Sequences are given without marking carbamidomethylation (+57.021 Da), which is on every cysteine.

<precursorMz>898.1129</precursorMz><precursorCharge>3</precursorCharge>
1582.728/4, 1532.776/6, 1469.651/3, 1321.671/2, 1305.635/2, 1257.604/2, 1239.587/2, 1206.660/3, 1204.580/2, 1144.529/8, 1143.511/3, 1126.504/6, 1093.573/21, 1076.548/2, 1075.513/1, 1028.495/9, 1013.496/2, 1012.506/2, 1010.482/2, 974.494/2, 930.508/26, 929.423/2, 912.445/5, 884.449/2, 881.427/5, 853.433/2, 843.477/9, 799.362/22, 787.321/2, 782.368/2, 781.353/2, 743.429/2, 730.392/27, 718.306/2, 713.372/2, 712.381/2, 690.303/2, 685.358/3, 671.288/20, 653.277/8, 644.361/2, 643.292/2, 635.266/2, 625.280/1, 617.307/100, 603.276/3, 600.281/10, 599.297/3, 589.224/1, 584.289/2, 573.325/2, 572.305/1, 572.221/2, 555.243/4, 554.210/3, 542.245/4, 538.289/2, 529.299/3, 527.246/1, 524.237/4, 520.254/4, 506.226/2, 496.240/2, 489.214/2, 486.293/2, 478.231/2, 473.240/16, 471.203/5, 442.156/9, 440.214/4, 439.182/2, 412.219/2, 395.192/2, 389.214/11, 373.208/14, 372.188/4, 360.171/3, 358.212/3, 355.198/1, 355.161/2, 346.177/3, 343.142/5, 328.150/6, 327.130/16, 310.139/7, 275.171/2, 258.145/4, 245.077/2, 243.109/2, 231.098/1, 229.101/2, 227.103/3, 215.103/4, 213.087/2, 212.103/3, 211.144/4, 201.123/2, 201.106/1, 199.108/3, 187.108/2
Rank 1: VDEPTEPLFDP(ox)NDLYSLLPMNQK with an M+1 precursor, highly likely
PTMs: oxidation on P11; Calculated monoisotopic mass: 2690.2785 Da; Explained intensity: 66%; Stretches of unproven order: V1-D2, E3-T5, P7-L8, P11-N12, Q22-K23
Interpreted peaks: y5 617.307, y6 730.392, y8 930.508, y9 1093.573, b6 671.288, int PLFD 473.240, y3 389.214, y5-NH3 600.281, b9 1028.495, y7 843.477, b6-H2O 653.277, int EPT-H2O 310.139, int EPT 328.150, int PMNQ 471.203, int PMN 343.142, b8 881.427, b2 215.103, y3-NH3 372.188, b5-H2O 524.237, y4 520.254, int PL 211.144, b5 542.245, y2-NH3 258.145, int EP 227.103, int PTEPLF 685.358, int PLF 358.212, y10 1206.660, b10 1143.511, int PT 199.108, y6-NH3 713.372, int PM 229.101, int DE 245.077, b9-H2O 1010.482, y9-NH3 1076.548, y9-H2O²⁺ 538.289, int SL 201.123, int NDLY 506.226, y2 275.171, a2 187.108, int NQ 243.109, a6 643.292, a8 853.433, int TE-H2O 213.087, y11 1321.671, int PM-CO 201.106, int TE 231.098

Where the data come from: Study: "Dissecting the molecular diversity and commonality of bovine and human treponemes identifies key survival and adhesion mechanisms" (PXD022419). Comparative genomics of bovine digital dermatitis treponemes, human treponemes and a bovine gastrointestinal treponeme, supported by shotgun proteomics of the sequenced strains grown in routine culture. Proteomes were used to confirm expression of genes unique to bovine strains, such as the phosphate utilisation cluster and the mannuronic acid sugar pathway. Sample conditions: organism: Treponema phagedenis; material: cell pellet. Cleavage enzyme: trypsin. The peptides were measured on Q Exactive.